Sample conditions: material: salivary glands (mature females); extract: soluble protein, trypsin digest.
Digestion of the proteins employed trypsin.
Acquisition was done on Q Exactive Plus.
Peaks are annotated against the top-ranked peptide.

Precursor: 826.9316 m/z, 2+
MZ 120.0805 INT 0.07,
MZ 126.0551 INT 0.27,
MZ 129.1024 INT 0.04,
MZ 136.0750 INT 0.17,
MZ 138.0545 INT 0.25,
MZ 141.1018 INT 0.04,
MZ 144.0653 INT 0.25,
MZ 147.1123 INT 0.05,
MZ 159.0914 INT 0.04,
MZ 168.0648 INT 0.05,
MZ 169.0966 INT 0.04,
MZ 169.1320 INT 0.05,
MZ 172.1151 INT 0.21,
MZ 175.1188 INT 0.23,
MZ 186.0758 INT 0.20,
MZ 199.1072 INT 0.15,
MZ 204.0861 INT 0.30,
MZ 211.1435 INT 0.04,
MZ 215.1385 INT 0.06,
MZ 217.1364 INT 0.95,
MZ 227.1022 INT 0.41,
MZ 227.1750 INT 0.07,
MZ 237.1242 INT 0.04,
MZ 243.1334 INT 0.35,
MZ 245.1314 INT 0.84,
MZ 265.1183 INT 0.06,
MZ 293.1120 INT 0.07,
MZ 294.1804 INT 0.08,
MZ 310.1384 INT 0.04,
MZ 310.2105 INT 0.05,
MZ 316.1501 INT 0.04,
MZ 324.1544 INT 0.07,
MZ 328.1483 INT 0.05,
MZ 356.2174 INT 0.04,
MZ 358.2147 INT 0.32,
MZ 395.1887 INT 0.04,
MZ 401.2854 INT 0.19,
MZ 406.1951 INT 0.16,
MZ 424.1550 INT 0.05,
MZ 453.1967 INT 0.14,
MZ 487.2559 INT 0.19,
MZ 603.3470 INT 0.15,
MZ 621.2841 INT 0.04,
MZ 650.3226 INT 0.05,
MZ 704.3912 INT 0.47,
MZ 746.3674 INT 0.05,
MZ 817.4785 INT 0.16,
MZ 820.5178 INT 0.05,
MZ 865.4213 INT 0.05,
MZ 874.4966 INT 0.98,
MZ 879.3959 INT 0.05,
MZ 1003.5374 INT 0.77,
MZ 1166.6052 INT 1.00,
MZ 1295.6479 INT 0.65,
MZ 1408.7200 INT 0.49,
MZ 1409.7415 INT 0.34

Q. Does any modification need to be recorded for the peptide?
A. No, there is none to report.

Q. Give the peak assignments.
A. 175.1188 -> y1 +R, 401.2854 -> y3 +LL, 603.3470 -> y5 +SD, 704.3912 -> y6 +T, 817.4785 -> y7 +L, 874.4966 -> y8 +G, 1003.5374 -> y9 +E, 1166.6052 -> y10 +Y, 1295.6479 -> y11 +E, 1408.7200 -> y12 +L, 245.1314 -> b2 +MI, 358.2147 -> b3 +L, 487.2559 -> b4 +E, 650.3226 -> b5 +Y, 217.1364 -> a2, 215.1385 -> internal LT, 227.1750 -> internal IL, 243.1334 -> internal LE, 265.1183 -> internal EY-CO, 293.1120 -> internal EY, 316.1501 -> internal SDL, 356.2174 -> internal ILE, 406.1951 -> internal LEY, 136.0750 -> Y immonium

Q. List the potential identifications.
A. MILEYEGLTSDLLR
Assignment confidence: 0.99
Alternative assignments: none

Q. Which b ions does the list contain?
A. b2, b3, b4 and b5.

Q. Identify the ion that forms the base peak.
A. The peak at m/z 1166.6052 is the ion y10, which here means the last 10 residues (YEGLTSDLLR), charge 1+.

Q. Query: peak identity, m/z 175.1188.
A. m/z 175.1188 is assigned as y1, that is, the last residue (R), charge 1+.

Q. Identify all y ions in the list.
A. y1, y3, y5, y6, y7, y8, y9, y10, y11 and y12.